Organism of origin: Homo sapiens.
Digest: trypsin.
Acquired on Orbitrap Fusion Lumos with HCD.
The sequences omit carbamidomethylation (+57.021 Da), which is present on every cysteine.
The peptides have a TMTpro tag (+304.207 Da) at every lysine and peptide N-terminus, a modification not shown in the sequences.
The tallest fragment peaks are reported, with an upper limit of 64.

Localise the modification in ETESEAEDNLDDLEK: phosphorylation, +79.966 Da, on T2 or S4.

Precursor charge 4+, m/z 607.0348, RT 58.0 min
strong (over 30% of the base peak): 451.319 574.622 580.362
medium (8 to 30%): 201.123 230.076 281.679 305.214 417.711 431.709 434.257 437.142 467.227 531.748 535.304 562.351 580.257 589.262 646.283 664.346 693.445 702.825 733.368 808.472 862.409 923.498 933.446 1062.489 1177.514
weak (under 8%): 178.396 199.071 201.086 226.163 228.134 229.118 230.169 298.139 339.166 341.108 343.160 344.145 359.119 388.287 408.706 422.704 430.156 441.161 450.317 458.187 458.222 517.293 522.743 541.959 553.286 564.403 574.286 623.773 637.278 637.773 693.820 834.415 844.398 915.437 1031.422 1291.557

S4 carries the modification: ETES[Phospho]EAEDNLDDLEK. For b2 at 535.304 and b3 at 664.346, S4 gives a match and placement on T2 gives none.

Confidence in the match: high
Fragment ions: EA internal at 201.086 | LD-CO internal at 201.123 | y1++ at 226.163 | NL internal at 228.134 | LD internal at 229.118 | DN internal at 230.076 | y2-H2O++ at 281.679 | intact tag at 305.214 | EDN-H2O internal at 341.108 | DNL internal at 343.160 | LDD internal at 344.145 | EDN internal at 359.119 | AEDN internal at 430.156 | b1 at 434.257 | y1 at 451.319 | DNLD internal at 458.187 | b2-H2O at 517.293 | b2 at 535.304 | y2-H2O at 562.351 | y2 at 580.362 | b3 at 664.346 | y3 at 693.445 | y10++ at 733.368 | y4 at 808.472 | b5-H3PO4 at 862.409 | y5 at 923.498 | b6-H3PO4 at 933.446 | b6 at 1031.422 | b7-H3PO4 at 1062.489 | b8-H3PO4 at 1177.514 | b9-H3PO4 at 1291.557